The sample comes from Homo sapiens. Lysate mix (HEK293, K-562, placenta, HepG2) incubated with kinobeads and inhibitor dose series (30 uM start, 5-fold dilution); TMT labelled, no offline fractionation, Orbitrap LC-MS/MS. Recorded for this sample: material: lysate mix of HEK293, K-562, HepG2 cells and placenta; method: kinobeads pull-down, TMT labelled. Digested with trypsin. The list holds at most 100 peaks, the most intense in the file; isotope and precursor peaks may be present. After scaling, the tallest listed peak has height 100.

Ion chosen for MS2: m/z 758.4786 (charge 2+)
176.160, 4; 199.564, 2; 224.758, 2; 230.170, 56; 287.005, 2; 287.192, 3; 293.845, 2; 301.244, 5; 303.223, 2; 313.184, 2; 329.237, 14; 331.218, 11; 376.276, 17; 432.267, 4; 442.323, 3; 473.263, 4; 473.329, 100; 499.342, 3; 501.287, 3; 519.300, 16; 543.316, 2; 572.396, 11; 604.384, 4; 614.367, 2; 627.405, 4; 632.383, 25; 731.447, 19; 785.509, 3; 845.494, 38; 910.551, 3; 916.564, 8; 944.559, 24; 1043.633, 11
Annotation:
376.276 y1 +K(tmt)
473.329 y2 +P
572.396 y3 +V
785.509 y5 +NV
331.218 b1 +(tmt)-T
432.267 b2 +T
519.300 b3 +S
632.383 b4 +L
731.447 b5 +V
845.494 b6 +N
944.559 b7 +V
1043.633 b8 +V
501.287 b3-H2O
614.367 b4-H2O
303.223 a1
604.384 a4
916.564 a7
230.170 cleaved tag
Shortlist:
1. (tmt)-TTSLVNVVPK(tmt) - confident
PTMs: a TMT 6/10/11-plex tag on the N-terminus and a TMT 6/10/11-plex tag on K10
Calculated monoisotopic mass: 1514.9438 Da
Source protein: Cyclin-dependent kinase 5 (CDK5, Q00535)
Protein positions: 245-254
Taxon: Homo sapiens
Cleavage: one end was not made by the enzyme